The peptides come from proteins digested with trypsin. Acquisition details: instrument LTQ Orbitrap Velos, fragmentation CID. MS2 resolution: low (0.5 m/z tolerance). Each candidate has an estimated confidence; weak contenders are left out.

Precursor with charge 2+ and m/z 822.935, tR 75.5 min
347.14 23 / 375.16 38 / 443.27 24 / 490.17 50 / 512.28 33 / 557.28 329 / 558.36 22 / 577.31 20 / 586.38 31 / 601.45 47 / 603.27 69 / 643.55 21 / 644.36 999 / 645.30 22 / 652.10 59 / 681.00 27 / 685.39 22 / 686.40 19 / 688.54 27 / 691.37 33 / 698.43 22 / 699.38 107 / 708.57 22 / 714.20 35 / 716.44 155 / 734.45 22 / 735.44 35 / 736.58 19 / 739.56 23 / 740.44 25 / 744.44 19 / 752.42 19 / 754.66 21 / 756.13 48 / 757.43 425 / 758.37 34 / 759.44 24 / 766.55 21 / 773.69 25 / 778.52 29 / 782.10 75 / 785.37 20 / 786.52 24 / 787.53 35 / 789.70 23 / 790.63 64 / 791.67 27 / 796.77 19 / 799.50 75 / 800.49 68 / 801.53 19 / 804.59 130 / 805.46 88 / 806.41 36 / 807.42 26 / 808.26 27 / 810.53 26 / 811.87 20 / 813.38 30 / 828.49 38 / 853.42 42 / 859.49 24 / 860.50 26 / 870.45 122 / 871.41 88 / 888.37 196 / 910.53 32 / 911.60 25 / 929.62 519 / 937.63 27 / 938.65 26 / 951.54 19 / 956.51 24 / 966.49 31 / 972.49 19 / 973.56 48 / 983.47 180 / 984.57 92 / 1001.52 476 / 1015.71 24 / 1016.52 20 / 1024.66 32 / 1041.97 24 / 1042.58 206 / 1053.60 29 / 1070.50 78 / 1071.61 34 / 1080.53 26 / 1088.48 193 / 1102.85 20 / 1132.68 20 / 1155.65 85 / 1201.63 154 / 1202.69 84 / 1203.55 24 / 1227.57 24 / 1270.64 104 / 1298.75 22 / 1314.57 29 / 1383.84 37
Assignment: M[Oxidation]NLDLLTAISPIDGR - firm
Share of listed intensity explained: 66%; Stretches of unproven order: M1-N2, P11-I12, D13-R15
Peak labels: 375.16 is b3, 443.27 is y4-NH3, 490.17 is b4, 557.28 is y5, 558.36 is y5 isotope, 603.27 is b5, 644.36 is y6, 645.30 is y6 isotope, 698.43 is b6-H2O, 699.38 is b6-NH3, 716.44 is b6, 757.43 is y7, 758.37 is y7 isotope, 810.53 is y8-H2O, 828.49 is y8, 870.45 is b8-H2O, 888.37 is b8, 929.62 is y9, 973.56 is a9, 983.47 is b9-H2O, 984.57 is b9-H2O isotope, 1001.52 is b9, 1024.66 is y10-H2O, 1042.58 is y10, 1070.50 is b10-H2O, 1088.48 is b10, 1155.65 is y11, 1270.64 is y12, 1298.75 is b12, 1383.84 is y13